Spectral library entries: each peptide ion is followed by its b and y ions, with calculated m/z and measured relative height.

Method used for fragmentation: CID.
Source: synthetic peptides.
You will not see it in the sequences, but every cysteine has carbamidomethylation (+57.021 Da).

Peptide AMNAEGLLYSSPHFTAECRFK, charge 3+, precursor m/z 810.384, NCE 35
317.128 3 b3
388.165 4 b4
450.282 2 y3
456.224 2 y7++
517.208 6 b5
529.758 3 y8++
574.229 2 b6
598.287 5 y9++
610.313 4 y4
646.814 16 y10++
686.322 3 b13++
687.313 8 b7
690.330 35 y11++
733.846 48 y12++
739.356 4 y5
759.856 3 b14++
800.397 6 b8
815.378 8 y13++
871.920 88 y14++
910.420 4 b17++
911.440 7 y7
928.462 26 y15++
956.972 100 y16++
963.460 8 b9
990.435 2 b18++
1021.494 60 y17++
1050.492 7 b10
1057.012 35 y18++
1058.509 6 y8
1068.485 2 b19++
1114.034 56 y19++
1137.525 2 b11
1142.020 2 b20++
1195.568 1 y9

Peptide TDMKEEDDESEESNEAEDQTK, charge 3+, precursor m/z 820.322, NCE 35
248.160 6 y2
346.167 3 y6++
348.122 2 b3
376.219 11 y3
467.709 7 y8++
476.217 2 b4
482.682 2 b8++
491.246 61 y4
511.225 5 y9++
547.203 9 b9++
575.747 12 y10++
590.719 11 b10++
605.260 5 b5
620.289 57 y5
640.268 9 y11++
655.240 22 b11++
683.784 22 y12++
691.326 100 y6
719.762 64 b12++
734.303 14 b6
748.305 10 y13++
763.278 52 b13++
805.819 15 y14++
849.329 16 b7
863.332 7 y15++
884.820 93 b15++
920.339 49 b16++
927.853 1 y16++
934.411 36 y8
964.356 15 b8
984.860 74 b17++
992.375 5 y17++
1021.443 75 y9
1042.374 25 b18++
1056.422 5 y18++
1093.399 47 b9
1106.403 43 b19++
1121.942 9 y19++
1150.486 22 y10
1156.927 49 b20++
1179.456 1 y20++
1180.431 12 b10
1279.528 5 y11
1309.474 16 b11
1366.560 2 y12
1438.516 6 b12
1525.548 2 b13

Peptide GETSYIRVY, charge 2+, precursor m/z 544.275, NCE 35
182.081 34 y1
187.071 13 b2
281.150 37 y2
288.119 18 b3
357.203 18 y5++
375.151 12 b4
404.203 3 b7++
437.251 73 y3
451.243 79 y7++
453.738 34 b8++
515.764 11 y8++
538.214 10 b5
550.335 100 y4
651.298 32 b6
713.398 47 y5
800.430 36 y6
807.400 55 b7
901.478 41 y7
906.468 93 b8

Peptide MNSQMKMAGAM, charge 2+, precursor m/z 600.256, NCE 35
221.095 10 y2
246.091 33 b2
278.117 19 y3
333.123 10 b3
349.154 15 y4
426.182 2 b7++
434.198 6 y8++
461.181 19 b4
461.701 12 b8++
477.714 12 y9++
480.194 23 y5
490.212 8 b9++
525.730 94 b10++
534.735 17 y10++
592.222 100 b5
608.289 44 y6
720.317 12 b6
739.330 46 y7
851.357 23 b7
867.389 19 y8
922.394 83 b8
954.421 65 y9
979.416 23 b9
1050.453 50 b10
1068.464 10 y10

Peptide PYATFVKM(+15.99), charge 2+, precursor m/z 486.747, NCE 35
166.053 20 y1
261.123 42 b2
294.148 17 y2
321.170 2 y5++
332.160 28 b3
356.689 5 y6++
393.217 13 y3
404.224 4 b7++
433.208 10 b4
438.220 3 y7++
540.285 20 y4
580.277 8 b5
641.333 35 y5
679.345 18 b6
712.370 100 y6
807.440 28 b7
875.433 15 y7

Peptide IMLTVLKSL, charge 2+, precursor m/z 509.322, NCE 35
219.134 20 y2
245.132 35 b2
347.229 17 y3
358.216 12 b3
387.260 6 y7++
400.259 3 b7++
443.775 6 b8++
452.780 7 y8++
459.264 9 b4
460.313 35 y4
558.332 19 b5
559.381 25 y5
660.429 46 y6
671.416 17 b6
773.513 100 y7
799.511 26 b7
886.543 16 b8
904.554 9 y8

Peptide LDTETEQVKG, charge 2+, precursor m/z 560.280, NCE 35
204.134 42 y2
229.118 39 b2
303.203 16 y3
330.166 13 b3
331.179 2 y6++
431.261 20 y4
446.225 32 y8++
459.209 17 b4
503.738 6 y9++
522.764 18 b9++
661.352 66 y6
689.299 18 b6
790.394 27 y7
817.357 13 b7
891.442 100 y8
916.426 79 b8
1006.469 10 y9

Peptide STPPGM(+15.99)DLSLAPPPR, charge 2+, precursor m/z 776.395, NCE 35
466.277 9 y4
537.314 3 y5
650.398 2 y6
682.356 100 y13++
1015.477 1 b10
1086.514 6 b11
1266.651 1 y12

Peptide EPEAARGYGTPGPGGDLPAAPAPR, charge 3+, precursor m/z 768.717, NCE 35
340.198 8 y7++
440.262 13 y4
511.299 4 y5
559.801 15 y12++
582.336 3 y6
636.838 100 y14++
679.389 53 y7
687.362 5 y15++
715.873 6 y16++
756.839 25 b16++
792.473 7 y8
813.381 11 b17++
825.915 2 y18++
874.405 2 b8
897.426 1 b19++
903.966 1 y19++
907.500 3 y9
932.945 2 b20++
939.484 1 y20++
964.521 3 y10
975.003 1 y21++
1016.990 2 b22++
1021.543 1 y11
1032.474 12 b10
1039.524 1 y22++
1118.595 3 y12
1175.617 2 y13
1186.549 1 b12
1272.670 2 y14

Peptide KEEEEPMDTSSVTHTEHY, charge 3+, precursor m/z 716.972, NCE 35
258.145 6 b2
258.619 5 b4++
319.140 18 y2
343.648 24 y5++
371.666 4 b6++
387.187 6 b3
394.172 13 y6++
443.706 7 y7++
448.183 6 y3
487.222 15 y8++
494.700 4 b8++
516.230 9 b4
530.738 10 y9++
545.224 26 b9++
549.230 30 y4
581.262 52 y10++
588.740 5 b10++
632.256 4 b11++
638.776 13 y11++
645.273 56 b5
681.790 4 b12++
686.289 48 y5
704.296 2 y12++
732.314 9 b13++
742.325 6 b6
752.822 90 y13++
787.337 99 y6
800.843 18 b14++
817.344 16 y14++
851.367 16 b15++
873.366 27 b7
881.865 20 y15++
886.405 30 y7
915.889 89 b16++
946.386 45 y16++
973.437 37 y8
984.418 57 b17++
988.393 50 b8
1010.907 100 y17++
1060.469 23 y9
1089.440 11 b9
1161.517 12 y10
1176.473 9 b10
1263.505 10 b11
1276.544 7 y11
1362.573 5 b12
1463.621 4 b13
1504.637 6 y13